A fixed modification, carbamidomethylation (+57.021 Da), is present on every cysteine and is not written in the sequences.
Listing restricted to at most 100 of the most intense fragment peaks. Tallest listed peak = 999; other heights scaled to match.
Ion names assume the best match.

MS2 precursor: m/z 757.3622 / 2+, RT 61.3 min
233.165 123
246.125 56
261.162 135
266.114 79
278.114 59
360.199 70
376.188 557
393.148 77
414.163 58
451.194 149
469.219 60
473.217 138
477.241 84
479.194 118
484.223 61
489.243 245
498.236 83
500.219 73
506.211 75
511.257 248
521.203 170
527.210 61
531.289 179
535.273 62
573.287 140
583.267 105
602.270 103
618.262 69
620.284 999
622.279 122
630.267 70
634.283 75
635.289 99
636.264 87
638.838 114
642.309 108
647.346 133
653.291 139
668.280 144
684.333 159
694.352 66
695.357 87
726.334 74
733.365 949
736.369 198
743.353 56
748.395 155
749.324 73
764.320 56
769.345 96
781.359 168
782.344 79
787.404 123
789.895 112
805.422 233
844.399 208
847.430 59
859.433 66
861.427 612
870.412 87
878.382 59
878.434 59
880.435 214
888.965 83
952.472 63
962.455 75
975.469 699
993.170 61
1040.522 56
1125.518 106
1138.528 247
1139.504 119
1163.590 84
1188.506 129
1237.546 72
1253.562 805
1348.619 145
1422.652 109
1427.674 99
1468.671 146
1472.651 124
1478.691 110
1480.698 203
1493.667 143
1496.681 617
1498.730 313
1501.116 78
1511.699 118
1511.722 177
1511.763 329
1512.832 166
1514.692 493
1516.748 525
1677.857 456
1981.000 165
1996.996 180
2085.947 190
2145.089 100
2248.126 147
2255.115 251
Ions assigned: 233.165 a2; 261.162 b2; 360.199 y3; 376.188 b3; 489.243 y4; 521.203 int(DYNQ); 602.270 y5-H2O; 620.284 y5; 635.289 b5-H2O; 636.264 b5-NH3; 653.291 b5; 733.365 y6; 764.320 b6-NH3; 781.359 b6; 844.399 y7-NH3; 861.427 y7; 975.469 y8; 1138.528 y9; 1253.562 y10
Best match: FIDYNQLMEANR - 99%
Modifications: none
Molecular formula: C66H100N18O21S
Mass error: +4.4 ppm
Bonds covered: 8 of 11
Order taken from the database: F1-I2, A10-R12

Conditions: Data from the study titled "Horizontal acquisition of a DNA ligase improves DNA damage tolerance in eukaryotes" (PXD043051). Sample: Adineta vaga. Sample details: material: whole animal soluble protein extract. The protease here was trypsin. Instrument: timsTOF Pro.